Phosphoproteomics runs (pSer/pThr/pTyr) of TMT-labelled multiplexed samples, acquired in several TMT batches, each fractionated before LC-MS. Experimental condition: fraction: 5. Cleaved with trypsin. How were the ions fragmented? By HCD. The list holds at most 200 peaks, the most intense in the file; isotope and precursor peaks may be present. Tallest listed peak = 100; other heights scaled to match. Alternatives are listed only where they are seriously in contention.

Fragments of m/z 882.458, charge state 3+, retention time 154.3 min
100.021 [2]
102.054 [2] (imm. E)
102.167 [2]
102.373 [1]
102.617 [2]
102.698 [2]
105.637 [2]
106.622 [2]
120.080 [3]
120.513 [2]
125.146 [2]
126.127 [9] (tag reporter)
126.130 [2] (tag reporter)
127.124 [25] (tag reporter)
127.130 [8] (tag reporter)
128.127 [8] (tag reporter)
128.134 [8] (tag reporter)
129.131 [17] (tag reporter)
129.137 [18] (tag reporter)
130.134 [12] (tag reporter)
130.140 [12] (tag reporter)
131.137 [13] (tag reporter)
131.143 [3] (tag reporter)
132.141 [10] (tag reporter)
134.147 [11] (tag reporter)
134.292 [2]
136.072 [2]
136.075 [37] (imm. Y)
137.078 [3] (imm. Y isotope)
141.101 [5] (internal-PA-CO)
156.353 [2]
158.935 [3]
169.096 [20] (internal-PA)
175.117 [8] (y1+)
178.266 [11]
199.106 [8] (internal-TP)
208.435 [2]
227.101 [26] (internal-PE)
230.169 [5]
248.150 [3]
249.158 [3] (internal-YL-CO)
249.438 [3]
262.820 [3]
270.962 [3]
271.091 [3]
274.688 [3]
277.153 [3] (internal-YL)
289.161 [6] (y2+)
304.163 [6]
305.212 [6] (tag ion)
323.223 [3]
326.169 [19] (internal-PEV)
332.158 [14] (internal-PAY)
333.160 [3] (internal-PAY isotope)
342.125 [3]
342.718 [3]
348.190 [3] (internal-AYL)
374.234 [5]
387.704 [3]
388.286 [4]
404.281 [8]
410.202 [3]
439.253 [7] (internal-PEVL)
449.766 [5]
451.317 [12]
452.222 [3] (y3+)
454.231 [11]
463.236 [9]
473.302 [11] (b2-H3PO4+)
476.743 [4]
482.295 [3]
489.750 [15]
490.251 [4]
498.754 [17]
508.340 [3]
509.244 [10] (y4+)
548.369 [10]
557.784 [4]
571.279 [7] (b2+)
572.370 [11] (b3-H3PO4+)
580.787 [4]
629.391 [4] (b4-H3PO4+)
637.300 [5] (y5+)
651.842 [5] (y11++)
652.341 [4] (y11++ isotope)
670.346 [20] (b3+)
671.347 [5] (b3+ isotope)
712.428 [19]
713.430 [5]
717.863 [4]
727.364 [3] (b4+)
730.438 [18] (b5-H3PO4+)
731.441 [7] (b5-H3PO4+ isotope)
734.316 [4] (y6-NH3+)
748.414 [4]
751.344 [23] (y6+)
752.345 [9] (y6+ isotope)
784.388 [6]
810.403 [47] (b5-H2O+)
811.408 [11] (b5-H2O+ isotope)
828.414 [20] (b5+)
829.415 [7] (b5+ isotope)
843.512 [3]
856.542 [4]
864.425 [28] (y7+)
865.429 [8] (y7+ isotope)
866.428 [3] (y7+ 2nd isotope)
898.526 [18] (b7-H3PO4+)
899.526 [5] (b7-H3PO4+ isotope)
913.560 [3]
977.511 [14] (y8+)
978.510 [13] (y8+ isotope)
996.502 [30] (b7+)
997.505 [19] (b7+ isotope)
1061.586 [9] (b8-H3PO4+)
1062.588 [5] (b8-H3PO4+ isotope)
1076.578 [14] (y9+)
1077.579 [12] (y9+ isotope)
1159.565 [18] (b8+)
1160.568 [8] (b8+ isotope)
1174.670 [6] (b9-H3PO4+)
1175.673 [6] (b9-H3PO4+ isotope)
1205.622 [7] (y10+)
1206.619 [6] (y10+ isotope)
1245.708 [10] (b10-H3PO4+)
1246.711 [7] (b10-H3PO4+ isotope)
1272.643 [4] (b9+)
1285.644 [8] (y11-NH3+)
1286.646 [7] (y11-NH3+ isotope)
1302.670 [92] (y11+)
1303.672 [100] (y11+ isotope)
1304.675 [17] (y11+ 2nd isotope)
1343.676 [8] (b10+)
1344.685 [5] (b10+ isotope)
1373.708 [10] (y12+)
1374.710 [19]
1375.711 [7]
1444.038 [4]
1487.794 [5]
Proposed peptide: (tmtpro)-S(ph)VVGTPAYLAPEVLLNQGYNR
Confidence: 98%
Not ruled out: none
PTMs: a TMTpro tag on the N-terminus and phosphorylation on S1
Chemical formula: C110[13C]7H187N28[15N]2O37P
Bond coverage: 18 of 20
Neutral mass: 2644.352 Da